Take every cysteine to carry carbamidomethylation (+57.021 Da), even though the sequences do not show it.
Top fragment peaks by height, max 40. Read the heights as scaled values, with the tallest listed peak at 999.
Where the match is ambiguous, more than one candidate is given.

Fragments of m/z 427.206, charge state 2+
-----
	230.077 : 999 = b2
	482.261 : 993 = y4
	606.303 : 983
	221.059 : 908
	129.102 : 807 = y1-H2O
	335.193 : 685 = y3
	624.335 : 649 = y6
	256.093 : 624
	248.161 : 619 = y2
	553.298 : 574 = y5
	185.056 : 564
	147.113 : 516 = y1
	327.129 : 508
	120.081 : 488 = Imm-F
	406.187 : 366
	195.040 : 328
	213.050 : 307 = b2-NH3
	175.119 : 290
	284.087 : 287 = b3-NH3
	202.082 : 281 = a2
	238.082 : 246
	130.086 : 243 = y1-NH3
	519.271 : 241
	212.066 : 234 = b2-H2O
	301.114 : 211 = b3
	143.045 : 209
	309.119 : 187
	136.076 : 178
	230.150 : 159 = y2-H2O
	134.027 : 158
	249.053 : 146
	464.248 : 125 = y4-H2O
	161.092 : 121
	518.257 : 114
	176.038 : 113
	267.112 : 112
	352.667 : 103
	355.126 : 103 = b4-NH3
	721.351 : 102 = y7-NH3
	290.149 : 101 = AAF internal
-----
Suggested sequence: DNAAFSTK, probability 99%
Molecular formula: C36H56N10O14
Bond coverage: 6 of 7
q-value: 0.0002
From protein: ABC-type maltose transport systems, permease component (Ferpe_0982, H9UC49)
Location: 36-43
Species: Fervidobacterium pennivorans

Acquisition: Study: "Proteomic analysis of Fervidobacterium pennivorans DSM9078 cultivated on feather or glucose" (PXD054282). In terms of species, the sample is from Fervidobacterium pennivorans DSM 9078. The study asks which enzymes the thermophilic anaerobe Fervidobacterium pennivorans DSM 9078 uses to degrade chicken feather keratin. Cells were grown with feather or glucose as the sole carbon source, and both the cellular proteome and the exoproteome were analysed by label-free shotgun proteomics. Sample conditions: strain: DSM 9078; genome: CP003260. The peptides result from digestion with trypsin. Spectra were acquired on Orbitrap Exploris 480.